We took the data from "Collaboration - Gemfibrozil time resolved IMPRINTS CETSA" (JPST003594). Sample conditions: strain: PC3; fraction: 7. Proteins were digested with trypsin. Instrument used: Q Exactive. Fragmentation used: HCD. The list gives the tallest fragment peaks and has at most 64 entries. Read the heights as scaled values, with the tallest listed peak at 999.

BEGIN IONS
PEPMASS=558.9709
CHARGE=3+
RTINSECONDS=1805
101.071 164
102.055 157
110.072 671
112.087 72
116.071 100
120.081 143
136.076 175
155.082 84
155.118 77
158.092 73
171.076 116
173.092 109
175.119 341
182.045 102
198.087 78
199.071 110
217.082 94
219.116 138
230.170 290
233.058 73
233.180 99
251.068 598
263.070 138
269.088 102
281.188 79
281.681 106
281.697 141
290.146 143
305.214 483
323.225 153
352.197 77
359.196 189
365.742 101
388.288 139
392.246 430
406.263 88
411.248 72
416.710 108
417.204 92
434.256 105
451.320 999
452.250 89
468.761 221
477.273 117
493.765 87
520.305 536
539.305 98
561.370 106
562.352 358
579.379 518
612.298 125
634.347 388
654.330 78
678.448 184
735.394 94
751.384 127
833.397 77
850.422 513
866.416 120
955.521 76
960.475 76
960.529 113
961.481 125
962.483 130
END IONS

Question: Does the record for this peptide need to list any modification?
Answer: Yes. On the peptide: a TMTpro tag on the N-terminus, oxidation on M6 and a TMTpro tag on K9.

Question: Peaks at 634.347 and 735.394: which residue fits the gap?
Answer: The gap comes to 101.047. The residue that fits is threonine (T), residue mass 101.048.

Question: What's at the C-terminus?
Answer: Lysine, written K.

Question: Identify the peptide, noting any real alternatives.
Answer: {"[TMTpro]-SQNTDM[Oxidation]VQK[TMTpro]": "very high, 99%"}

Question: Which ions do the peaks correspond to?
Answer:
101.071,imm(Q)
281.681,y2-17^2+
305.214,intact tag
392.246,b1
451.320,y1
520.305,b2
561.370,y2-18
562.352,y2-17
579.379,y2
634.347,b3
678.448,y3
735.394,b4
833.397,b5-17
850.422,b5

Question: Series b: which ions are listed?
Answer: b1, b2, b3, b4 and b5.

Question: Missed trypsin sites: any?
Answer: None present.